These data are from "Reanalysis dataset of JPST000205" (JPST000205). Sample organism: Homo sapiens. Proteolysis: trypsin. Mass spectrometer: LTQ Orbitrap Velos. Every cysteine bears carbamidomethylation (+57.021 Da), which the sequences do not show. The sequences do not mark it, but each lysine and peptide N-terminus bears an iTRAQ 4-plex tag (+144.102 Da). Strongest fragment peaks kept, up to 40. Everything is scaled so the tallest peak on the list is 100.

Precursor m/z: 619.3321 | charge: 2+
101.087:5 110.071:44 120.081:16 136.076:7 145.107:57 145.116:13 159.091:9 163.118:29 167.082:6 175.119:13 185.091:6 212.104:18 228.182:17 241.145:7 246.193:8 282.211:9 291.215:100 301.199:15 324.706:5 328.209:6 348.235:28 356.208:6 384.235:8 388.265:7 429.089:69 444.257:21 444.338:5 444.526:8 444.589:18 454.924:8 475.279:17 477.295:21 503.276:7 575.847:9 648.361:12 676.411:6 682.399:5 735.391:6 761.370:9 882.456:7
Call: PNFSGNWK [0.99]
Chemical formula: C52[13C]6H84N14[15N]2O14; Monoisotopic mass: 1236.6495 Da; Bond coverage: 5 of 7; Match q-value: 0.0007; Protein match: Cellular retinoic acid-binding protein 2 (CRABP2, P29373); Residues whose order the peaks leave open: P1-N2, G5-N6
Explained peaks: 291.215 y1 | 477.295 y2 | 648.361 y4 | 735.391 y5 | 882.456 y6 | 356.208 b2 | 503.276 b3 | 761.370 b6 | 328.209 a2 | 475.279 a3 | 120.081 Imm-F | 159.091 Imm-W | 145.107 tag ion